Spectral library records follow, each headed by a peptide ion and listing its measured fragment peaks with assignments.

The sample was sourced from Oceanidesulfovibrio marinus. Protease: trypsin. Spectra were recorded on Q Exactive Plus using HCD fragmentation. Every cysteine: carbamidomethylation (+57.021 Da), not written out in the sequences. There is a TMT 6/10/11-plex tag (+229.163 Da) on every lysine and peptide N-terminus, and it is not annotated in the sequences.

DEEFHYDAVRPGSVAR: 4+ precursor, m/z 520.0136
pic 110.0714 / 100 <immonium H>
pic 112.0871 / 4 <immonium R-NH3>
pic 120.0808 / 24 <immonium F>
pic 136.0754 / 10 <immonium Y>
pic 149.0446 / 21
pic 158.0919 / 5 <y(1)-NH3>
pic 167.0551 / 22
pic 168.0549 / 4
pic 175.1185 / 19 <y(1)>
pic 210.0865 / 5
pic 220.3342 / 9
pic 223.0631 / 6
pic 230.1694 / 7 <cleaved tag>
pic 239.0943 / 7
pic 248.1800 / 20
pic 258.1552 / 9
pic 281.0501 / 10
pic 282.0509 / 10
pic 285.1339 / 7 <internal FH>
pic 293.6675 / 4 <y(6)²⁺>
pic 299.0608 / 63
pic 299.1345 / 7
pic 300.0612 / 71
pic 301.0582 / 5
pic 322.1535 / 10
pic 326.2038 / 4
pic 344.9755 / 10
pic 345.1964 / 8 <b(1)>
pic 345.9758 / 12
pic 359.0273 / 7
pic 360.0281 / 10
pic 376.2743 / 4
pic 415.0354 / 9
pic 416.0358 / 27
pic 430.2107 / 13
pic 437.7507 / 3
pic 443.2327 / 25 <y(12)³⁺>
pic 444.2071 / 18 <b(5)²⁺>
pic 456.2784 / 8
pic 456.7714 / 41 <y(9)²⁺>
pic 461.2699 / 6
pic 474.2380 / 12 <b(2)>
pic 475.2701 / 6
pic 488.2759 / 24
pic 492.2554 / 8 <y(13)³⁺>
pic 498.6340 / 5
pic 499.2916 / 39
pic 514.2849 / 46 <y(10)²⁺>
pic 554.3485 / 6
pic 572.3598 / 18
pic 575.2859 / 8 <a(3)>
pic 583.2520 / 8 <b(7)²⁺>
pic 586.3295 / 20 <y(6)>
pic 595.8163 / 95 <y(11)²⁺>
pic 603.2808 / 46 <b(3)>
pic 618.7733 / 5 <b(8)²⁺>
pic 624.8477 / 7
pic 654.4001 / 7
pic 656.8473 / 4
pic 664.3453 / 15 <y(12)²⁺>
pic 718.3995 / 5
pic 722.3551 / 12 <a(4)>
pic 740.4496 / 9
pic 750.3492 / 45 <b(4)>
Probability: 99%

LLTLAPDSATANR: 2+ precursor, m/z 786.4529
pic 110.0714 / 6
pic 120.0808 / 10
pic 133.0607 / 6
pic 136.0757 / 5
pic 175.1186 / 20 <y(1)>
pic 176.1595 / 7
pic 188.1594 / 5
pic 213.0868 / 5
pic 230.1698 / 74 <cleaved tag>
pic 248.1803 / 9
pic 301.2426 / 10
pic 301.6678 / 5
pic 315.2586 / 16 <a(1)>
pic 329.2378 / 22
pic 343.2533 / 45 <b(1)>
pic 376.2748 / 18
pic 456.3369 / 25 <b(2)>
pic 473.3282 / 14
pic 492.3015 / 5
pic 508.2772 / 7
pic 557.3853 / 24 <b(3)>
pic 602.3276 / 5
pic 602.8294 / 5
pic 612.2350 / 10
pic 612.3151 / 9
pic 619.3145 / 41 <y(6)>
pic 620.3621 / 6
pic 621.3645 / 8
pic 629.2640 / 17
pic 630.3304 / 7
pic 652.4594 / 5 <b(4)-H2O>
pic 670.4712 / 17 <b(4)>
pic 671.8522 / 8
pic 672.3668 / 5
pic 685.8472 / 10
pic 707.3710 / 6
pic 721.3672 / 14
pic 730.3728 / 12
pic 733.4435 / 9
pic 734.4448 / 13
pic 741.5058 / 29 <b(5)>
pic 742.8897 / 6
pic 754.4324 / 7
pic 755.4344 / 9
pic 777.4461 / 12 <prec-H2O²⁺>
pic 778.8804 / 100
pic 818.4391 / 8
pic 831.3954 / 19 <y(8)>
pic 841.3463 / 5
pic 874.5189 / 5
pic 902.4351 / 16 <y(9)>
pic 931.5250 / 9
pic 945.5264 / 11
pic 953.5832 / 12 <b(7)>
pic 1015.5179 / 7 <y(10)>
pic 1016.5233 / 8 <y(10) 13C>
pic 1116.5609 / 14 <y(11)>
pic 1228.5251 / 6
pic 1229.6455 / 18 <y(12)>
pic 1245.5557 / 9
pic 1342.7384 / 5
pic 1399.6335 / 8
pic 1413.7692 / 10
pic 1414.7605 / 16
Probability: 99%